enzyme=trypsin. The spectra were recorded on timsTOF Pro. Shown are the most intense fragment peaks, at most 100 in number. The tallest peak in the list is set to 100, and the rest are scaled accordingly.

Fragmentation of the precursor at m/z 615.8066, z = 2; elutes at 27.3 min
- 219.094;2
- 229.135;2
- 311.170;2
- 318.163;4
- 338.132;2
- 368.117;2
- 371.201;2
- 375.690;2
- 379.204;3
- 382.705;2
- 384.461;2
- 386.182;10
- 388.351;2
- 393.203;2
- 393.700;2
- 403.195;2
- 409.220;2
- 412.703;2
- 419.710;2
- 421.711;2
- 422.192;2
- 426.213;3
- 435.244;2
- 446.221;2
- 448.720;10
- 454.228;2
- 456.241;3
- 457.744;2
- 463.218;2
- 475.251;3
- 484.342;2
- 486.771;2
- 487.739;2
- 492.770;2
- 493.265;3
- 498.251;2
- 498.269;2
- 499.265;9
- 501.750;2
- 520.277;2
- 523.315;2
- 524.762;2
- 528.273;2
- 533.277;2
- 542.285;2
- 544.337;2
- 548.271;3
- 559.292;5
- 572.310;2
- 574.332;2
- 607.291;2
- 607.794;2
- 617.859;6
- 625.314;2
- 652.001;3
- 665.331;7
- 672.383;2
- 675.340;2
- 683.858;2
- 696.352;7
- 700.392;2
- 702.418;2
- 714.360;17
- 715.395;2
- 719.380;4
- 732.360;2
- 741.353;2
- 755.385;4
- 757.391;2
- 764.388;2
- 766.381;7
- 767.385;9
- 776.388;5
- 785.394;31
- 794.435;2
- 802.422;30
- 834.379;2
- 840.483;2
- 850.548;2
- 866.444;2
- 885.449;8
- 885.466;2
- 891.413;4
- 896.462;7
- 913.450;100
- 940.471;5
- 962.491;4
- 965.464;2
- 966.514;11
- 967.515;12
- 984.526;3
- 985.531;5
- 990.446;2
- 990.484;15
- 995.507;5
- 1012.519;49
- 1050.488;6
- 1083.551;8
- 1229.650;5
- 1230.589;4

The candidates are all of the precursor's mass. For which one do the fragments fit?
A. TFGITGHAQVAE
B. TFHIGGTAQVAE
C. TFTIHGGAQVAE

Choose B, TFHIGGTAQVAE.

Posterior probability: 99%
Assignments: y2 (219.094), y3 (318.163), y4 (446.221), y7 (675.340), y8 (732.360), b3 (386.182), b4 (499.265), b7 (714.360), b8 (785.394), b8(2+) (393.203), b9 (913.450), b10 (1012.519), b11 (1083.551), b11(2+) (542.285), y10-NH3 (965.464), b7-H2O (696.352), b8-H2O (767.385), b9-NH3(2+) (448.720), b10-NH3 (995.507), b10-NH3(2+) (498.251), b11-H2O(2+) (533.277), a10 (984.526), prec-NH3(2+) (607.291), prec-NH3(2+)+i (607.794)